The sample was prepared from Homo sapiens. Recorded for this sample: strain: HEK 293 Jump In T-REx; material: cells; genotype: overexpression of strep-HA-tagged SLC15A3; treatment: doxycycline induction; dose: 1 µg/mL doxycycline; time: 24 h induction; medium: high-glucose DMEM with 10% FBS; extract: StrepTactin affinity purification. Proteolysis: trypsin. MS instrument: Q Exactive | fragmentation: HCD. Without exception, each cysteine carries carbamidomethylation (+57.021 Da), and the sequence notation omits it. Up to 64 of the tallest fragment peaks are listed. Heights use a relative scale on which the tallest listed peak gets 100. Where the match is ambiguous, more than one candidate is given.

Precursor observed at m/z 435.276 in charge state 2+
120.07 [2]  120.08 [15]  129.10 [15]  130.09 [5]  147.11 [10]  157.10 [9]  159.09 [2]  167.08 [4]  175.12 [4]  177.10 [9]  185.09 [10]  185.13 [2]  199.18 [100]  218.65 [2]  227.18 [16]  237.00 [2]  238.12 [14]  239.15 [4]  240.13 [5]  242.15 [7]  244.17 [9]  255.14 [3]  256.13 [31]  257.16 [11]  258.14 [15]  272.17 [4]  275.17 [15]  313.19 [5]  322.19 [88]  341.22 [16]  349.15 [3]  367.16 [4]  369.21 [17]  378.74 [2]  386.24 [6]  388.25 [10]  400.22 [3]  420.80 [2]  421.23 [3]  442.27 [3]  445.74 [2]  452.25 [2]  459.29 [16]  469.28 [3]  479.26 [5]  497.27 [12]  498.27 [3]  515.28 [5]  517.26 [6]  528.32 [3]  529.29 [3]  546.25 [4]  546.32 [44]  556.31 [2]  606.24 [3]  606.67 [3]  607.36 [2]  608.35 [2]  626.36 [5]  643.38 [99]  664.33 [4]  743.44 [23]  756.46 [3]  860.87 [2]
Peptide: LLPSALQK, probability 99%
Formula: C40H72N10O11; Explained intensity: 77%; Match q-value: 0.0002; Source protein: Solute carrier family 15 member 3 (SLC15A3, Q8IY34); Protein positions: 403-410; Precursor neutral mass: 868.537 Da
Fragment annotation: 129.10 -> y1-H2O | 130.09 -> y1-NH3 | 147.11 -> y1 | 157.10 -> internal-PS-CO | 167.08 -> internal-PS-H2O | 185.09 -> internal-PS | 185.13 -> internal-AL | 199.18 -> a2 | 227.18 -> b2 | 238.12 -> internal-PSA-H2O | 242.15 -> internal-LQ | 256.13 -> internal-PSA | 257.16 -> y2-H2O | 258.14 -> y2-NH3 | 275.17 -> y2 | 313.19 -> y6-H2O++ | 322.19 -> y6++ | 369.21 -> internal-LPSA | 378.74 -> y7++ | 388.25 -> y3 | 400.22 -> internal-SALQ | 442.27 -> y4-NH3 | 459.29 -> y4 | 497.27 -> internal-PSALQ | 529.29 -> y5-NH3 | 546.32 -> y5 | 643.38 -> y6 | 756.46 -> y7